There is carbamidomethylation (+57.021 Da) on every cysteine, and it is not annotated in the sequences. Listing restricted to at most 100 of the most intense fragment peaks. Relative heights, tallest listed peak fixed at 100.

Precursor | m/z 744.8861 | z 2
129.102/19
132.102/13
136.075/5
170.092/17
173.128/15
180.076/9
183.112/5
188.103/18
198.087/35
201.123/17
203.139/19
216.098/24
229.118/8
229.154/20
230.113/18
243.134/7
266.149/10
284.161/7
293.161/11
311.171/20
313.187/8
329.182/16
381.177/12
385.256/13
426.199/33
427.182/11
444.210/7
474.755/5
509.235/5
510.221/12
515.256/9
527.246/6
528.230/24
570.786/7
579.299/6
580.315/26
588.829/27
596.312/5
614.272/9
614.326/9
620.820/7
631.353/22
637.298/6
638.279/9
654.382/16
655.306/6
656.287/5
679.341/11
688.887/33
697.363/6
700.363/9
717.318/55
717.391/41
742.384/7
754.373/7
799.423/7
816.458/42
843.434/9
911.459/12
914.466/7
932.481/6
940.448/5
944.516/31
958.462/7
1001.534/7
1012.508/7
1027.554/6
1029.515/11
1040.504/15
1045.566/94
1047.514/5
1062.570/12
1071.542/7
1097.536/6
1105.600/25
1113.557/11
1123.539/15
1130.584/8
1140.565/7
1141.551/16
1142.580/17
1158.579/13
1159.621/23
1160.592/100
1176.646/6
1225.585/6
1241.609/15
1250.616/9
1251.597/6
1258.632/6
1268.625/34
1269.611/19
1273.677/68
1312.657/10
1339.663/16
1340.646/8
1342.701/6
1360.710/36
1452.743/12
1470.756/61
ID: QSLDTQVRETQAL (99%)
Modifications: none; Monoisotopic mass: 1487.7580 Da; Bond coverage: 10 of 12; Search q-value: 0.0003; Neutral mass: 1487.758 Da
Ions assigned:
132.102: y1
173.128: internal SL-CO
183.112: internal SL-H2O
188.103: a2
198.087: b2-H2O
201.123: internal SL
203.139: y2
216.098: b2
229.118: internal LD
230.113: internal TQ
311.171: b3-H2O
313.187: y3-H2O
329.182: b3
426.199: b4-H2O
427.182: b4-NH3
444.210: b4
515.256: internal RETQ
527.246: b5-H2O
528.230: b5-NH3
570.786: b10-H2O++
655.306: b6-H2O
656.287: b6-NH3
679.341: b12++
700.363: y6-NH3
717.391: y6
754.373: b7-H2O
816.458: y7
911.459: b8-NH3
944.516: y8
1027.554: y9-H2O
1040.504: b9-NH3
1045.566: y9
1130.584: a10
1140.565: b10-H2O
1141.551: b10-NH3
1142.580: y10-H2O
1158.579: b10
1160.592: y10
1268.625: b11-H2O
1269.611: b11-NH3
1273.677: y11
1339.663: b12-H2O
1340.646: b12-NH3
1342.701: y12-H2O
1360.710: y12

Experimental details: The specimen is from Caenorhabditis elegans. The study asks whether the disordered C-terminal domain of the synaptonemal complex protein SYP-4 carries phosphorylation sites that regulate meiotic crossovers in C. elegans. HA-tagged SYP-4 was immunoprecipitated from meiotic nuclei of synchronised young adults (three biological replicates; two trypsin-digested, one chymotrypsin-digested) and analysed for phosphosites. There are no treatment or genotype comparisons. Conditions of this sample: strain: syp-4::ha(ie29); gfp::cosa-1(meIs8); genotype: HA-tagged SYP-4, GFP-tagged COSA-1; material: meiotic nuclei from germline; time: young adult (48 hours after L1); medium: peptone-enriched nematode growth medium with E. coli OP50; treatment: bait: anti-HA antibody (SYP-4::HA); extract: anti-HA immunoprecipitation, in-gel digestion. Protease for the digest: chymotrypsin.